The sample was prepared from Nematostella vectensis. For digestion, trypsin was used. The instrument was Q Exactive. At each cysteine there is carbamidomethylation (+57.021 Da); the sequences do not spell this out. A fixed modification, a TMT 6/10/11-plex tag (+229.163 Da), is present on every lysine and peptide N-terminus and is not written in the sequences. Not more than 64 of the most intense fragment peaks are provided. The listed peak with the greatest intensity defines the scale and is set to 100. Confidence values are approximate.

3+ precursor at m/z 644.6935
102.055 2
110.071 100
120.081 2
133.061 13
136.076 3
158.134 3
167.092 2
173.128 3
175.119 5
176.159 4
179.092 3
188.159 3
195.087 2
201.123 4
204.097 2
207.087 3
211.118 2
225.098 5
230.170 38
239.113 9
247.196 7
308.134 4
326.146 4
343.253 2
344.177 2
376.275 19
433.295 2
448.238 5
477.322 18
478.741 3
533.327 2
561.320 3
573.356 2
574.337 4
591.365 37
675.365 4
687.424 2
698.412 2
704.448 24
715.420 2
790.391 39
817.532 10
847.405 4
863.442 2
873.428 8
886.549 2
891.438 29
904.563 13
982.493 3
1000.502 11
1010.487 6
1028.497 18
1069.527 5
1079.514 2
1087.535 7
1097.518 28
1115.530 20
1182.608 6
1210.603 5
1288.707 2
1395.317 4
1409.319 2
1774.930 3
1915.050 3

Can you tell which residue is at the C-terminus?
Lysine, symbol K.

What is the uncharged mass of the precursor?
1931.059 Da [(m/z − 1.00728) × 3].

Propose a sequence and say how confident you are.
W[Dioxidation]LNDTHSLINTK (90%)

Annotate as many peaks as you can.
- 110.071: Imm-H
- 173.128: internal SL-CO
- 201.123: internal SL
- 207.087: internal HS-H2O
- 211.118: internal TH-CO
- 225.098: internal HS
- 230.170: tag ion
- 239.113: internal TH
- 308.134: internal THS-H2O
- 326.146: internal THS
- 376.275: y1
- 448.238: b1
- 477.322: y2
- 533.327: a2
- 561.320: b2
- 573.356: y3-H2O
- 574.337: y3-NH3
- 591.365: y3
- 675.365: b3
- 687.424: y4-NH3
- 704.448: y4
- 790.391: b4
- 817.532: y5
- 863.442: a5
- 873.428: b5-H2O
- 886.549: y6-H2O
- 891.438: b5
- 904.563: y6
- 1000.502: a6
- 1010.487: b6-H2O
- 1028.497: b6
- 1087.535: a7
- 1097.518: b7-H2O
- 1115.530: b7
- 1210.603: b8-H2O

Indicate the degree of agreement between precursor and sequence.
From the calculated m/z, 644.6912, an error of +3.5 ppm follows.

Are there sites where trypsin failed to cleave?
None.